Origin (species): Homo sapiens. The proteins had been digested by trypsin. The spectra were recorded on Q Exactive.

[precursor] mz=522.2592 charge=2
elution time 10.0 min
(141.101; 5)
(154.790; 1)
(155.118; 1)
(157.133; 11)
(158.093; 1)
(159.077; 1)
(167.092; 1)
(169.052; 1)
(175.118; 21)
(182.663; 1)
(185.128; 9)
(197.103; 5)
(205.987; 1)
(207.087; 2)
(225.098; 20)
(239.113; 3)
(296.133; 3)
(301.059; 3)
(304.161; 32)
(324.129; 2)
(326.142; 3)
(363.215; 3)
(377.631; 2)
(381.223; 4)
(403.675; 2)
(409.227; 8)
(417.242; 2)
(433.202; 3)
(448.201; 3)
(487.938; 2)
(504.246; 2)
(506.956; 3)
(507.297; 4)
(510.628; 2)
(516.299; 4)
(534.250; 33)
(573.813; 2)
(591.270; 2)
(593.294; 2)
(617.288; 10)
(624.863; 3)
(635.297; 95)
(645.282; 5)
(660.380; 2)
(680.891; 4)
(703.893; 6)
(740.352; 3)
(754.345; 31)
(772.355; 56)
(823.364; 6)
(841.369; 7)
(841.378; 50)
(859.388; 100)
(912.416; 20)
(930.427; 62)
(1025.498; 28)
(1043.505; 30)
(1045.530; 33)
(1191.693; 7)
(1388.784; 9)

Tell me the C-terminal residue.
Arginine, R.

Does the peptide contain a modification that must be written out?
No, there is none to report.

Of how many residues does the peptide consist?
Its length is 9 residues.

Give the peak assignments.
157.13 a2
158.09 y1-NH3
159.08 int. AS
175.12 y1
185.13 b2
197.10 int. SH-CO
207.09 int. SH-H2O
225.10 int. SH
239.11 int. HT
296.13 int. ASH
304.16 y2
326.14 int. SHT
433.20 y3
534.25 y4
617.29 y5-H2O
635.30 y5
740.35 b7
754.35 y6-H2O
772.36 y6
841.38 y7-H2O
859.39 y7
912.42 y8-H2O
930.43 y8
1043.51 precursor

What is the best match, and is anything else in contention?
IASHTTEER, 99%

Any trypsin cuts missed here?
No.

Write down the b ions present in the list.
b2 and b7.

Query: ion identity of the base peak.
The peak at m/z 859.388 is assigned to y7, which represents the last 7 residues (SHTTEER), charge 1+.